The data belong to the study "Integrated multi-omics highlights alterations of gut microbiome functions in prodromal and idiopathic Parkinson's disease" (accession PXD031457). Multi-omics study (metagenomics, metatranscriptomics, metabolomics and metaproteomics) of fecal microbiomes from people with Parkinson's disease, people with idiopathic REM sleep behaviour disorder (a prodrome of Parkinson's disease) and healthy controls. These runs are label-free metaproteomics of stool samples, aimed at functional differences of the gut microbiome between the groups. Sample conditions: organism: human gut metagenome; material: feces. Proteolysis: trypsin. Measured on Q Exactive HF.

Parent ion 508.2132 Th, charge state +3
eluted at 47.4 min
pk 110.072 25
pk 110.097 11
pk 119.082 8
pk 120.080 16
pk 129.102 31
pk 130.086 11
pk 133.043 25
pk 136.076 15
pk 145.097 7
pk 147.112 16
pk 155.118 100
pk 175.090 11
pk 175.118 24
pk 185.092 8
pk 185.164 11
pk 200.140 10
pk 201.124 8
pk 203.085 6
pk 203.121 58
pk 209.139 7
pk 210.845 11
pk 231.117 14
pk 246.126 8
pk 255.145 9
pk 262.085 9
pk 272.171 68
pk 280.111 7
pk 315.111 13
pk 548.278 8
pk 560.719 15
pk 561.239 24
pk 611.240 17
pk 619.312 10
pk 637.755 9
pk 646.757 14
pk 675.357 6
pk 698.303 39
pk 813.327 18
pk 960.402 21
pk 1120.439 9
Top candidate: VMATC(cam)FDHC(cam)EPR [firm, 99%]
PTMs: carbamidomethylation on C5 and carbamidomethylation on C9; Monoisotopic mass: 1521.6163 Da; Error: +1.0 ppm; Explained intensity: 58%; Bond coverage: 9 of 11; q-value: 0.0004; Stretches of unproven order: V1-M2, C9-E10
Fragment matches:
- y1, 175.118
- y2, 272.171
- y4, 561.239
- y5, 698.303
- y6, 813.327
- y7, 960.402
- y8, 1120.439
- y8 2+, 560.719
- y9 2+, 611.240
- y10 2+, 646.757
- b2, 231.117
- y2-NH3, 255.145
- y10-H2O 2+, 637.755
- a2, 203.121
- internal MA-CO, 175.090
- internal MA, 203.085
- internal TC(cam), 262.085
- imm. H, 110.072
- imm. F, 120.080
- imm. C(cam), 133.043